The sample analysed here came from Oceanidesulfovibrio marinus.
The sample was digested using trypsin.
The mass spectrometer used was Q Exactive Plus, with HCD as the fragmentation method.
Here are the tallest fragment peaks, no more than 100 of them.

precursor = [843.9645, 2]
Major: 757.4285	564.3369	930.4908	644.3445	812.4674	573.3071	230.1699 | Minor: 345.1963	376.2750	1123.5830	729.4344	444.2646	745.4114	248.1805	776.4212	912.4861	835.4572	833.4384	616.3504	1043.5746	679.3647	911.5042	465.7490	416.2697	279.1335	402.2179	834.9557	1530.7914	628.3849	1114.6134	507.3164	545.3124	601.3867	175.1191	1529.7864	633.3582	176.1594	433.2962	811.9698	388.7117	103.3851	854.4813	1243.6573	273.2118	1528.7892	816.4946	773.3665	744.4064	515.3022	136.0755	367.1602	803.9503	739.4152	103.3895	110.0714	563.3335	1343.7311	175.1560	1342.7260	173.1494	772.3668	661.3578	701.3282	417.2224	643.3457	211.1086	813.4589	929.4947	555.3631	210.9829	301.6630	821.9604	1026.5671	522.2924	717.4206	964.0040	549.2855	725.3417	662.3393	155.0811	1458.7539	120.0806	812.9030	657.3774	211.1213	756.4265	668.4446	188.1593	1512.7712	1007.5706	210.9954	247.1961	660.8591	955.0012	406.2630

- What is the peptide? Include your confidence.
  [TMT6plex]-DVEALPGPN[Deamidated]GMK[TMT6plex]
Reliability: 0.99

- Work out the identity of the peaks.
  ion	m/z
internal PG	155.08
cleaved tag	230.17
b1	345.20
internal PGPN[Deamidated]	367.16
y1	376.28
a2	416.27
y6++	417.22
b2	444.26
y7++	465.75
y2	507.32
y8++	522.29
a3	545.31
y3	564.34
b3	573.31
a4	616.35
b4	644.34
y4-H2O	661.36
y4-NH3	662.34
y4	679.36
a5	729.43
b5-H2O	739.42
b5	757.43
y5	776.42
y6	833.44
p-H2O++	834.96
p-H2O++ M+1	835.46
b6	854.48
b7	911.50
y7	930.49
y8	1043.57
y9	1114.61
b9	1123.58
y10	1243.66
y11	1342.73
y11 M+1	1343.73